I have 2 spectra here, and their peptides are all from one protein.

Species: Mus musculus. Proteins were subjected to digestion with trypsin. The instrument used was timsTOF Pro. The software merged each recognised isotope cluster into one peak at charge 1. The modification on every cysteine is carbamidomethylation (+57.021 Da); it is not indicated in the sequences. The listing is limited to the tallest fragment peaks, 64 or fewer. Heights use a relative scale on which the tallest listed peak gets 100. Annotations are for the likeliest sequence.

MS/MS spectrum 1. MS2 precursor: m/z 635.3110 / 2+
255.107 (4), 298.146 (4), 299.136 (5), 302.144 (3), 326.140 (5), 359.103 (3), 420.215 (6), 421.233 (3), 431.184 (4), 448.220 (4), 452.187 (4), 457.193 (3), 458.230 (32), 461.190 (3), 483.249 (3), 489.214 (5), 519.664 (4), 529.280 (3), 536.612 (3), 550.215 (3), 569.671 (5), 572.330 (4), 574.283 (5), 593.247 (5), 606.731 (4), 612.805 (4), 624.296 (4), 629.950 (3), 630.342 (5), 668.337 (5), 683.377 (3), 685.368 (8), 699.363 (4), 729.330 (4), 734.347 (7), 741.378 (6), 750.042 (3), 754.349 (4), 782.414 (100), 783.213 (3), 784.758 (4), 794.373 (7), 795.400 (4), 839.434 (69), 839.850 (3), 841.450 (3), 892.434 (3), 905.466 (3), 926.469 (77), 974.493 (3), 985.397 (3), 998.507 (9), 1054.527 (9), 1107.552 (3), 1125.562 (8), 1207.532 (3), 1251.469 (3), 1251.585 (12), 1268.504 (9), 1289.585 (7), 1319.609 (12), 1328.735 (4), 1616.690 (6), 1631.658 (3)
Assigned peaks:
458.230 y4
685.368 y7
782.414 y8
839.434 y9
420.215 y9^2
926.469 y10
1054.527 y12
1125.562 y13
431.184 b6
668.337 y7-17
1107.552 y13-18
255.107 b4-18
326.140 b5-18
794.373 b11-18
299.136 int SGPG
Assignment: GSAGASGPGGLPGER (0.99)

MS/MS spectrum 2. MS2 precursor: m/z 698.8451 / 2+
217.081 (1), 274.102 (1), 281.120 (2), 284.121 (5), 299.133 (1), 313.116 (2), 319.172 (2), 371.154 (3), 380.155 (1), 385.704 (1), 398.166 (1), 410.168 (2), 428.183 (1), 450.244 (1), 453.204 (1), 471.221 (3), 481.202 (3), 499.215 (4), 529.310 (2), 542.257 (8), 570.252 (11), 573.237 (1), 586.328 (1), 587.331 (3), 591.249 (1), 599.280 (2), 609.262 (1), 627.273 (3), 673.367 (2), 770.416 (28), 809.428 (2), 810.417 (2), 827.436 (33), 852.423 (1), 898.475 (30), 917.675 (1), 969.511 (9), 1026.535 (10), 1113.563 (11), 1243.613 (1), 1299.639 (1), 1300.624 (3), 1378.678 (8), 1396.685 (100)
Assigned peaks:
319.172 y3
529.310 y5
586.328 y6
673.367 y7
770.416 y8
827.436 y9
898.475 y10
969.511 y11
1026.535 y12
1113.563 y13
1299.639 y15
284.121 b3
371.154 b4
428.183 b5
499.215 b6
570.252 b7
627.273 b8
809.428 y9-18
810.417 y9-17
410.168 b5-18
481.202 b6-18
609.262 b8-18
471.221 a6
542.257 a7
599.280 a8
1396.685 p
217.081 int ES
274.102 int GES
299.133 int GPSG
Assignment: PGESGAAGPSGPIGSR (0.99)

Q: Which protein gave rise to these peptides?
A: Collagen alpha-2(I) chain (Col1a2, Q01149).

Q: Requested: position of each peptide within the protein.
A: PGESGAAGPSGPIGSR (600-615), GSAGASGPGGLPGER (637-651).

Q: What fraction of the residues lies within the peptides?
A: They account for 31 of the protein's 1372 residues (2%).